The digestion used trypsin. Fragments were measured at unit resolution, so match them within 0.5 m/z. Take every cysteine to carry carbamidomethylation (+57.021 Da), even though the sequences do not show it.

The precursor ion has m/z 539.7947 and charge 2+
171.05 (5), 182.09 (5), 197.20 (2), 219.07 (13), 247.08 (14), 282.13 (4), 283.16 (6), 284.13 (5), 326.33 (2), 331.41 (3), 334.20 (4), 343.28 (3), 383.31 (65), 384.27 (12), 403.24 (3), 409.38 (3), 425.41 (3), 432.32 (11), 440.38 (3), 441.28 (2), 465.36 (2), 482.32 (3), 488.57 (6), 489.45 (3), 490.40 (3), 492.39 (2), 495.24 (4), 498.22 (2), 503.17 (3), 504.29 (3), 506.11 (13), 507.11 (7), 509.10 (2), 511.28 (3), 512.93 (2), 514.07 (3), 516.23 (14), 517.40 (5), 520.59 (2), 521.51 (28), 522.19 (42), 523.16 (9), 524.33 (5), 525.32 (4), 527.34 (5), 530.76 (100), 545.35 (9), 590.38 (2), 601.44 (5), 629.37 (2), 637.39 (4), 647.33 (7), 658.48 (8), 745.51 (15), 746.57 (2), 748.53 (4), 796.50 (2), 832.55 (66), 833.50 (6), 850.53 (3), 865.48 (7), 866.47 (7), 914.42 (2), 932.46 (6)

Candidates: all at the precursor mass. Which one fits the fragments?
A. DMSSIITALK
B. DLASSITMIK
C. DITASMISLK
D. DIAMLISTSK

Choice A, DMSSIITALK. The number of matched b and y ions is 12 for A, 5 for B, 5 for C and 4 for D.

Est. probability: 0.99
Fragment matches: 530.76 is parent-H2O 2+ | 832.55 is y8 | 745.51 is y7 | 516.23 is b5-H2O | 247.08 is b2 | 219.07 is a2 | 432.32 is y4 | 545.35 is y5 | 658.48 is y6 | 647.33 is b6 | 932.46 is b9 | 833.50 is y8 isotope | 517.40 is b5-H2O isotope | 527.34 is y5-H2O | 748.53 is b7 | 334.20 is b3 | 403.24 is b4-H2O | 914.42 is b9-H2O | 746.57 is y7 isotope | 629.37 is b6-H2O